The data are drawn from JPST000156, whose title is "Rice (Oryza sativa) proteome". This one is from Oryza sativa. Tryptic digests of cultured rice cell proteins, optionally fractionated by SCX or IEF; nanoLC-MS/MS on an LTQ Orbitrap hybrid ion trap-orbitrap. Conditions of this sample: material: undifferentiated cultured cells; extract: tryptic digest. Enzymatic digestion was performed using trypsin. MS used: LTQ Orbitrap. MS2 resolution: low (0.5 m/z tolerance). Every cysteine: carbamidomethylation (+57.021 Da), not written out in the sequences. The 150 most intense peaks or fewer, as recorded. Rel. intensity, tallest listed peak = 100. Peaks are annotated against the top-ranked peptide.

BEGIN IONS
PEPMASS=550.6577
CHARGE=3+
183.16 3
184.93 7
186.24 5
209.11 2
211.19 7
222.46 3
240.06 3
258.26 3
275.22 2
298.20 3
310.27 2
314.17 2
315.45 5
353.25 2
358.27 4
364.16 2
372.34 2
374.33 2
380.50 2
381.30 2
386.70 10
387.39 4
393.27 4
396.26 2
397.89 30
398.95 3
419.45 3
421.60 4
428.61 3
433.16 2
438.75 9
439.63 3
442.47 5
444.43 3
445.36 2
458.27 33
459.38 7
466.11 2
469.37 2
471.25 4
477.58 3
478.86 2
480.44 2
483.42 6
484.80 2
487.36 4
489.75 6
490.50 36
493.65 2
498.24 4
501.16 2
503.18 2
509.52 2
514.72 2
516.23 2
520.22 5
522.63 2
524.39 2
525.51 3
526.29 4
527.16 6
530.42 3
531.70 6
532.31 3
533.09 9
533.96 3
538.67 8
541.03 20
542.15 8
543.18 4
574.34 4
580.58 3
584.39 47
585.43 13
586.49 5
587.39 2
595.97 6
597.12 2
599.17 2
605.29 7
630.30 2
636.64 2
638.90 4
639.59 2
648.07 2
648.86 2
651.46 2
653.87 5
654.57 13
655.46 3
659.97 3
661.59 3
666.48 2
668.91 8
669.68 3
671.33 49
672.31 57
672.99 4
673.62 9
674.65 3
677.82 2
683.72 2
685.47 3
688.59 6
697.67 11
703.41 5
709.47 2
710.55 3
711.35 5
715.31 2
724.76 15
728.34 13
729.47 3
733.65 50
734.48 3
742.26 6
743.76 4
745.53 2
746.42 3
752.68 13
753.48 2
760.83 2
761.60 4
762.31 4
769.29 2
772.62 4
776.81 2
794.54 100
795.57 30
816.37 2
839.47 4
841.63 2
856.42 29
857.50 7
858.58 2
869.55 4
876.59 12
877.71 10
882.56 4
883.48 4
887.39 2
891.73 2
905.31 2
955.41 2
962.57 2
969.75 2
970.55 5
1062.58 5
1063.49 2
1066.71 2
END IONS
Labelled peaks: 397.89 y7^2; 487.36 y4; 490.50 y9^2; 584.39 y5; 585.43 y5+i; 668.91 y12^2; 671.33 b6; 728.34 b7; 729.47 b7+i; 733.65 y13^2; 752.68 b14^2; 794.54 y7; 795.57 y7+i; 856.42 b8; 857.50 b8+i
Suggested sequence: AIEKNDGKPLPLVQK (confidence 0.99)
Modifications: none; Mass error: +0.0 ppm; Intensity explained: 42%; Stretches of unproven order: A1-I2, K4-D6, P9-L10, L12-Q14